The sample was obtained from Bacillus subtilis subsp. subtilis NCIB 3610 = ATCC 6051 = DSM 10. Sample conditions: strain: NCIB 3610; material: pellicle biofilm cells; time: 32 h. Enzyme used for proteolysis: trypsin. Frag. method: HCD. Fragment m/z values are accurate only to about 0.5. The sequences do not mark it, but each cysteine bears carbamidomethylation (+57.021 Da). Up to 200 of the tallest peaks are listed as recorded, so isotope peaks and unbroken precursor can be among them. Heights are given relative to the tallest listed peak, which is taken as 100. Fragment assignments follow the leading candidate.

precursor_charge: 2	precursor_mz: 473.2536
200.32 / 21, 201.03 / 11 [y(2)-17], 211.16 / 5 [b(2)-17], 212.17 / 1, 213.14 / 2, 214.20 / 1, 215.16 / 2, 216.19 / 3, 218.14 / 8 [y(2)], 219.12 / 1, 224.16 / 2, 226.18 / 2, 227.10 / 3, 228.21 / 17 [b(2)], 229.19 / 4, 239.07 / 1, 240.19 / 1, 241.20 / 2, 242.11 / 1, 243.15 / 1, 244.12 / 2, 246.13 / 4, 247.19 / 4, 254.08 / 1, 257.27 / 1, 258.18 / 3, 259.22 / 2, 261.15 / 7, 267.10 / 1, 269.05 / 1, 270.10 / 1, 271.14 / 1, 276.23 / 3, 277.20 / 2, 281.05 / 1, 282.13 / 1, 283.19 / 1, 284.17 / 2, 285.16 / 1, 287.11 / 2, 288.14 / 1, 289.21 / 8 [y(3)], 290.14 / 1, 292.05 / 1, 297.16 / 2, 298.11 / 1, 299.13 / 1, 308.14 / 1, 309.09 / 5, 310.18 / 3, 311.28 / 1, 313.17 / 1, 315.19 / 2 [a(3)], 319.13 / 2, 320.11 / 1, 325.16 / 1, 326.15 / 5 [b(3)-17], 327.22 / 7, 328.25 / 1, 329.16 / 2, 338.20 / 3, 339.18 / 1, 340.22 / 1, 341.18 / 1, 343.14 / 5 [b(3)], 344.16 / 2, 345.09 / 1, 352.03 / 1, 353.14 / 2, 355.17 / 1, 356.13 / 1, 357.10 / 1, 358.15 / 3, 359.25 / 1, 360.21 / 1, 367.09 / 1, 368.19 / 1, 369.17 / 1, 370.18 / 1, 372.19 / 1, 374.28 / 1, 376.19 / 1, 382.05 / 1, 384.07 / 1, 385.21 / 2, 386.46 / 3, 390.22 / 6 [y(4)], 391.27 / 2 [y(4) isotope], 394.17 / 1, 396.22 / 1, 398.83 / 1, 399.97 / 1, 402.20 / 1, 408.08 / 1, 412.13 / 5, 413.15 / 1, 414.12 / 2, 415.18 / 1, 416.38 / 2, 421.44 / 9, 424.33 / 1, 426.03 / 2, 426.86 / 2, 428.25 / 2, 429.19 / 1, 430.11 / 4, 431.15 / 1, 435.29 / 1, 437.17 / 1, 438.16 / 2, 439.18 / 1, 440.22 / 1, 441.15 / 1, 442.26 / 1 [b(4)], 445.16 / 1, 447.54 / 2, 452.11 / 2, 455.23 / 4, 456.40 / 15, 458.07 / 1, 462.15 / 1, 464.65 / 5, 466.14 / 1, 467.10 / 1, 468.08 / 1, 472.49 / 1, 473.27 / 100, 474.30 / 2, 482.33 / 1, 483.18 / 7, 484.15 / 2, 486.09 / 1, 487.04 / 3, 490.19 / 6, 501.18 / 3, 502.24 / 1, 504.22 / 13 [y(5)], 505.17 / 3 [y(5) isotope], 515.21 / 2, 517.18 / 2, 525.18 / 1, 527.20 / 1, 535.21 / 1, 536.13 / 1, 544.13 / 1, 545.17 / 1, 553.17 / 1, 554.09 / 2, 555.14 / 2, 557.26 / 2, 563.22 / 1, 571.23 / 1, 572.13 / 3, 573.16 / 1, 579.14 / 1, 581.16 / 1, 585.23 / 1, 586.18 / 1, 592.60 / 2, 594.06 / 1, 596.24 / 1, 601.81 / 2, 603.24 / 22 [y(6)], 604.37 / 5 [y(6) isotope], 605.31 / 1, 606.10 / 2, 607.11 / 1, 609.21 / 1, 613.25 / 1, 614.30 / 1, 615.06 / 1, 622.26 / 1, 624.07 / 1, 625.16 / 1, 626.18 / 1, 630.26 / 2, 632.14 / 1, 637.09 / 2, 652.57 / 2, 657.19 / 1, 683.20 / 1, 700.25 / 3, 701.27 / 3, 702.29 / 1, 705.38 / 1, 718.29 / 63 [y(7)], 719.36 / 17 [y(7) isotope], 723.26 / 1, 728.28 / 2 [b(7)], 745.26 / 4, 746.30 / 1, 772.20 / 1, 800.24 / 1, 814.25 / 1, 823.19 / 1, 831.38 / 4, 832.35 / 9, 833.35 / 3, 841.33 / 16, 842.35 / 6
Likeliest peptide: NLDVNTAAK
Chance of being right: 0.99
Modified residues: none | Error: -0.1 ppm | Share of listed intensity explained: 30% | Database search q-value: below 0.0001 | Neutral mass: 944.493 Da